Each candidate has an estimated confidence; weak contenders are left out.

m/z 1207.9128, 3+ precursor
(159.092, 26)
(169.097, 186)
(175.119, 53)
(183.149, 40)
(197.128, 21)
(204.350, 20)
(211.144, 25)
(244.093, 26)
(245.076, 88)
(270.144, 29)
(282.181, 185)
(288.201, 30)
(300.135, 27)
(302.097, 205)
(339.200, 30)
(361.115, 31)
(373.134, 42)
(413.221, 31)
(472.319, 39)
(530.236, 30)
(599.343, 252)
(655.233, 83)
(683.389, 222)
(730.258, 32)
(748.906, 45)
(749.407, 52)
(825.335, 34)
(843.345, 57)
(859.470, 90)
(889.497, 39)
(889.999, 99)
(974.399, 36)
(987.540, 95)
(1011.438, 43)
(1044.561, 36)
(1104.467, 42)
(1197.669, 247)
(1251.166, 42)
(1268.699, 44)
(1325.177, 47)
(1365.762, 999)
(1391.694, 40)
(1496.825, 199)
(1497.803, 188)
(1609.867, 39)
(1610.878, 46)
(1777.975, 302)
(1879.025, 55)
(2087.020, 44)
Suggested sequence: DEGAGDQGIMFGYATTETPALMPAPIQYSHAILR (near certain)
Error: -3.1 ppm
Bonds covered: 19 of 33
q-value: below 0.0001
Neutral mass: 3620.717 Da
Fragment assignments:
169.097  internal-PA
175.119  y1
183.149  internal-PI-CO
211.144  internal-PI
244.093  internal-DQ
245.076  b2
270.144  internal-TPA
282.181  internal-PAL
288.201  y2
300.135  internal-MPA
302.097  b3
339.200  internal-PIQ
373.134  b4
413.221  internal-PALM
472.319  y4
599.343  y10++
655.233  b7-H2O
683.389  y12++
730.258  b8
748.906  y13++
749.407  y13++ iso1
825.335  b9-H2O
843.345  b9
859.470  y7
889.497  y16++
974.399  b10
987.540  y8
1197.669  y10
1251.166  y23++
1268.699  y11
1365.762  y12
1496.825  y13
1609.867  y14
1610.878  y14 iso1
1777.975  y16
1879.025  y17

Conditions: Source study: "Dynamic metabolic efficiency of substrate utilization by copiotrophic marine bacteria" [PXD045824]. The study's record names Alteromonas macleodii and Ruegeria pomeroyi DSS-3. Sample conditions: strain: DSS-3; material: cells; medium: acetate. The digest was prepared with trypsin. Instrument of acquisition: Orbitrap Fusion.